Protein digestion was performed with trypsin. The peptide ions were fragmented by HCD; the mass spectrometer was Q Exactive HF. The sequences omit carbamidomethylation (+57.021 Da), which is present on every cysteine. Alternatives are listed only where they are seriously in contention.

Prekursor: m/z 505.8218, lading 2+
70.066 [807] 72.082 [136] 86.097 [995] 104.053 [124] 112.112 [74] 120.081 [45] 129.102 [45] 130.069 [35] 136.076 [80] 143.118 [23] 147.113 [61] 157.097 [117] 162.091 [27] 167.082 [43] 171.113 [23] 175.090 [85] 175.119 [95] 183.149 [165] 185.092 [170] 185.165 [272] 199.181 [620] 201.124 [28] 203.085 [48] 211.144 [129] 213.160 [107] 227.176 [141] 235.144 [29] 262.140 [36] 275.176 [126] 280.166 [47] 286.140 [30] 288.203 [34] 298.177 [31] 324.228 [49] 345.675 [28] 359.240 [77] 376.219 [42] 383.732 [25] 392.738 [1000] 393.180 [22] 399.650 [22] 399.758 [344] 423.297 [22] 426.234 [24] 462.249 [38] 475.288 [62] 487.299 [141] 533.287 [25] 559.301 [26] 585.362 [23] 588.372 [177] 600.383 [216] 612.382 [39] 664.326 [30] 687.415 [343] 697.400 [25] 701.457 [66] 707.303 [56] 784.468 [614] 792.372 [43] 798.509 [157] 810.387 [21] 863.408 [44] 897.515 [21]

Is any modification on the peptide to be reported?
No.

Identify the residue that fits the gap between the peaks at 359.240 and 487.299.
gap=128.059; residue=glutamine (Q); residue mass=128.059

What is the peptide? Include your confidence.
LIPSLQALR (99%)

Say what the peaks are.
ion	m/z
y7^2+	392.738
immonium L/I	86.097
immonium P	70.066
a2	199.181
y7	784.468
y6	687.415
y5	600.383
internal PS	185.092
internal IP-28	183.149
y4	487.299
b2	227.176
internal IP	211.144
internal PS-28	157.097
y1	175.119
y3	359.240
b3	324.228
internal IPS-18	280.166
internal PS-18	167.082
y2	288.203
internal IPS	298.177
internal SL	201.124
y7-18^2+	383.732
internal PSLQ	426.234

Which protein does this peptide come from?
Fumarate hydratase class II (fumC, Q55674), residues 161 to 169.

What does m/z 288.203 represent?
m/z 288.203 represents y2, namely the last 2 residues (LR), charge 1+.

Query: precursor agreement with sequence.
Since the calculated m/z is 505.8215, the error works out to +0.6 ppm.

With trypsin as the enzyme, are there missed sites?
It has none.